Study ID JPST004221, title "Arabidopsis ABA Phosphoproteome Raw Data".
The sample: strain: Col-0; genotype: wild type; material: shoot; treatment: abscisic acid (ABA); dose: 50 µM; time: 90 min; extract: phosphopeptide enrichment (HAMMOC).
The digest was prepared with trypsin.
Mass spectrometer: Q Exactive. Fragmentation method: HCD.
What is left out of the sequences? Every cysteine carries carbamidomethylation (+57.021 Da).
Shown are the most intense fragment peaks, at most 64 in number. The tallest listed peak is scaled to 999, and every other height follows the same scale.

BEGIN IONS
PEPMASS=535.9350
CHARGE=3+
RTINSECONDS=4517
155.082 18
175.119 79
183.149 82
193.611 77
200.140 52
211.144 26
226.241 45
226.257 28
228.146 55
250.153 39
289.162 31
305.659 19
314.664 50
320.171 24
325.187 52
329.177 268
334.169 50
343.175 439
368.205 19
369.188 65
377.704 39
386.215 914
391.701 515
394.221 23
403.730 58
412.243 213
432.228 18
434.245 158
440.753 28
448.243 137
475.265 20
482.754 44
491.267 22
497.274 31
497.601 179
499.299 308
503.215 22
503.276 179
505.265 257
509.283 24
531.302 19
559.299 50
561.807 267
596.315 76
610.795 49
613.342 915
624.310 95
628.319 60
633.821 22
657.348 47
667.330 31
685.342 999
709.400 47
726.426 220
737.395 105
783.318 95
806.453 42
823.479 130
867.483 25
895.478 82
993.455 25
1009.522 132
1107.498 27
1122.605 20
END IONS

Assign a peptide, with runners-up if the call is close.
RAPSFS[Phospho]GPLNLPNR - 98%

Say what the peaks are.
155.08: int(GP); 175.12: y1; 183.15: int(PL-CO); 193.61: y3++; 211.14: int(PL); 228.15: b2; 250.15: y4++; 289.16: y2; 314.66: b6-H3PO4++; 325.19: int(PLN); 343.18: b7-H3PO4++; 368.21: y3-H2O; 369.19: y3-NH3; 386.22: y3; 391.70: b8-H3PO4++; 394.22: b4-H2O; 403.73: y7-NH3++; 412.24: y7++; 440.75: y8++; 448.24: b9-H3PO4++; 475.27: y9-H3PO4++; 499.30: y4; 503.28: p-H3PO4+++; 505.27: b10-H3PO4++; 531.30: a5; 559.30: b5; 561.81: b11-H3PO4++; 596.32: y5-NH3; 610.80: b11++; 613.34: y5; 628.32: b6-H3PO4; 685.34: b7-H3PO4; 709.40: y6-NH3; 726.43: y6; 783.32: b7; 806.45: y7-NH3; 823.48: y7; 895.48: b9-H3PO4; 993.46: b9; 1009.52: b10-H3PO4; 1107.50: b10; 1122.61: b11-H3PO4

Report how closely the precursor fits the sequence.
Computed m/z 535.9348, giving +0.5 ppm error.